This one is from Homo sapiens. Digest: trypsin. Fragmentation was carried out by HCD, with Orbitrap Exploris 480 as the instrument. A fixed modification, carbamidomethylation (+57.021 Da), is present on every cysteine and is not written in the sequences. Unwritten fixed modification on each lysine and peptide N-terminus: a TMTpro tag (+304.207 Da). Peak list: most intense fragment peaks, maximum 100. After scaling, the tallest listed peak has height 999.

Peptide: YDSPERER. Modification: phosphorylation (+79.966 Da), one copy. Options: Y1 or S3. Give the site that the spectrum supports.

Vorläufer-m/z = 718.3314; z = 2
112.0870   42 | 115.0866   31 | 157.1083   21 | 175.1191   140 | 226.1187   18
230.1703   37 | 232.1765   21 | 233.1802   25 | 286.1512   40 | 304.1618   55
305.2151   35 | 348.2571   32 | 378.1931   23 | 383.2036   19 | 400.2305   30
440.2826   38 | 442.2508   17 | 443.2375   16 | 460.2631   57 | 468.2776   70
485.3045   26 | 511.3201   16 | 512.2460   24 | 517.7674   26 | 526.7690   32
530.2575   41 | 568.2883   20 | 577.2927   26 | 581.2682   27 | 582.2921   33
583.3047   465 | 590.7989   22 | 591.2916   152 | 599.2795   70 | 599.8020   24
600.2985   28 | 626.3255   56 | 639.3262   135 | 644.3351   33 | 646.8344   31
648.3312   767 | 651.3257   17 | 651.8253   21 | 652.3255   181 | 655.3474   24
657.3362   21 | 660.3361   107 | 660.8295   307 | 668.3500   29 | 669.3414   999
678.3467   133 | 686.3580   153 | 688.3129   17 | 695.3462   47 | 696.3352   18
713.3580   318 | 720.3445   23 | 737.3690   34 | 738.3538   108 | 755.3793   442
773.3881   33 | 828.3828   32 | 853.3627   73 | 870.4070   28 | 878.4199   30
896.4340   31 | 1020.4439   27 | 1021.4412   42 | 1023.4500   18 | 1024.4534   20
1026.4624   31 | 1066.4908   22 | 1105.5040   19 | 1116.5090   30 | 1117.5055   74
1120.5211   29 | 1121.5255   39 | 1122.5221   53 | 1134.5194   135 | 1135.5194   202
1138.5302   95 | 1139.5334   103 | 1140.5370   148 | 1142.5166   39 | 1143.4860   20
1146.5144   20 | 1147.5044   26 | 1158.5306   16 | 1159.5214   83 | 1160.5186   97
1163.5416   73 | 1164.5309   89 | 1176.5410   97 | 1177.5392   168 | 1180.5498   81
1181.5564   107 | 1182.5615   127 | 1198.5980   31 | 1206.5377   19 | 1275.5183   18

Supporting ion data: b1 at 468.2776, b2 at 583.3047 and y6 at 853.3627. Fit: S3, not Y1. S3 carries the modification: YDS(ph)PERER.

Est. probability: 99%
What each peak is:
- 112.0870: Imm-R-NH3
- 157.1083: y1-H2O
- 175.1191: y1
- 286.1512: y2-H2O
- 304.1618: y2
- 305.2151: cleaved tag
- 378.1931: y6-H3PO4++
- 383.2036: PER internal
- 440.2826: a1
- 442.2508: y3-H2O
- 443.2375: y3-NH3
- 460.2631: y3
- 468.2776: b1
- 512.2460: PERE internal
- 517.7674: b6-H3PO4++
- 582.2921: b7-H3PO4++
- 583.3047: b2
- 652.3255: b3-H3PO4
- 668.3500: y5-H2O
- 669.3414: prec-H3PO4++
- 686.3580: y5
- 755.3793: y6-H3PO4
- 853.3627: y6
- 870.4070: y7-H3PO4
- 878.4199: b5-H3PO4